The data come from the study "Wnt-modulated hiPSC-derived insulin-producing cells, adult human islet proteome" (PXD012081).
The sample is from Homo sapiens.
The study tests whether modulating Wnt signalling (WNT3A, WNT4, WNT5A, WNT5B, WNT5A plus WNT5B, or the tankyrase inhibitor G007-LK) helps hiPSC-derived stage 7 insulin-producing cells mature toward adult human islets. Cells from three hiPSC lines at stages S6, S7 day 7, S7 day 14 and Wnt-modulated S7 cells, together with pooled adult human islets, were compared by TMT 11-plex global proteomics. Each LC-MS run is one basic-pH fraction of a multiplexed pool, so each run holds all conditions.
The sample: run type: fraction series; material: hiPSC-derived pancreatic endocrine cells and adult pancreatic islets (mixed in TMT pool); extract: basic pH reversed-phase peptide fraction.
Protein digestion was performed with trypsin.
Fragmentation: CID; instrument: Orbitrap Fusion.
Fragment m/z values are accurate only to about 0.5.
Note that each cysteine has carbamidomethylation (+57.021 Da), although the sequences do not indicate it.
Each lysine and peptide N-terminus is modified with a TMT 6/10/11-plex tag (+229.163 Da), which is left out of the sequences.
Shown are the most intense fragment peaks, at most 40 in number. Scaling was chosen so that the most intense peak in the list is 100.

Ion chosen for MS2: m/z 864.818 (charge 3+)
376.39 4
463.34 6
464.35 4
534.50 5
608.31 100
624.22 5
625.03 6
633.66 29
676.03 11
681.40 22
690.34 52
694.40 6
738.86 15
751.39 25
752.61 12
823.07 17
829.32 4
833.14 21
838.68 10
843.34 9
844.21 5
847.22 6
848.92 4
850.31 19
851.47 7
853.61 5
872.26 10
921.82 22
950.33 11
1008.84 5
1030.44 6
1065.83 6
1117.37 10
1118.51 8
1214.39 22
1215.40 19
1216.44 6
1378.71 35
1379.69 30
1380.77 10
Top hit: ARPYLFSNSLPPAVVGCASK
ID confidence: probable, 90%
Modifications: only the fixed ones
Calculated monoisotopic mass: 2591.4300 Da
Intensity explained: 72%
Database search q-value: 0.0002
Source protein: 2-amino-3-ketobutyrate coenzyme A ligase, mitochondrial (GCAT, O75600)
Neutral mass: 2591.432 Da
Order not shown by the fragments: A1-S9, P12-V14, S19-K20
Marked peaks: y_2 463.34 | y_10^2+ 608.31 | b_9^2+ 633.66 | b_10^2+ 690.34 | y_4 694.40 | b_11^2+ 738.86 | y_5 751.39 | y_6 850.31 | y_6 iso1 851.47 | b_14^2+ 872.26 | b_15^2+ 921.82 | b_16^2+ 950.33 | b_17^2+ 1030.44 | b_18^2+ 1065.83 | y_9 1117.37 | y_9 iso1 1118.51 | y_10 1214.39 | y_10 iso1 1215.40 | b_10 1378.71 | b_10 iso1 1379.69